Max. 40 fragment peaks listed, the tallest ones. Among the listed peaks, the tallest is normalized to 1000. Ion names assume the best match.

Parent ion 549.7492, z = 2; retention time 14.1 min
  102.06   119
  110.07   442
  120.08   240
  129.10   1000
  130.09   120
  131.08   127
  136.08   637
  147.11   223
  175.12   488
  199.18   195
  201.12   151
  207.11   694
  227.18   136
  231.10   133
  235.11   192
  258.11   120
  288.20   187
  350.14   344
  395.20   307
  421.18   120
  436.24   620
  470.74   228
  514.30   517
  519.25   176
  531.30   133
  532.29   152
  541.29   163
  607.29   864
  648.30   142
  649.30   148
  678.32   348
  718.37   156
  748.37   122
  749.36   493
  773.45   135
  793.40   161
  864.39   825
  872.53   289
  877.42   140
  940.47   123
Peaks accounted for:
mz,ion
136.08,imm Y
175.12,y(1)
207.11,a(2)
235.11,b(2)
258.11,internal-DAA
350.14,b(3)
395.20,y(3)
421.18,b(4)
607.29,y(5)
678.32,y(6)
749.36,y(7)
864.39,y(8)
Leading candidate: AYDAAPDGYR
Confidence in the match: 0.99
Other possibilities: none
Modifications: none
Molecular formula: C48H67N13O17
Monoisotopic mass: 1097.4778 Da
Bond coverage: 6 of 9

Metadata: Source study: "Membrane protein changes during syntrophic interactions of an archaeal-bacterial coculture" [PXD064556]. Species in the dataset: Nitratidesulfovibrio vulgaris str. Hildenborough and Methanococcus maripaludis S2. The sample: material: whole cells; medium: CCMA medium, anaerobic, 37 °C; time: stationary phase. Digestion was done with trypsin. Measured on Orbitrap Exploris 480 (HCD).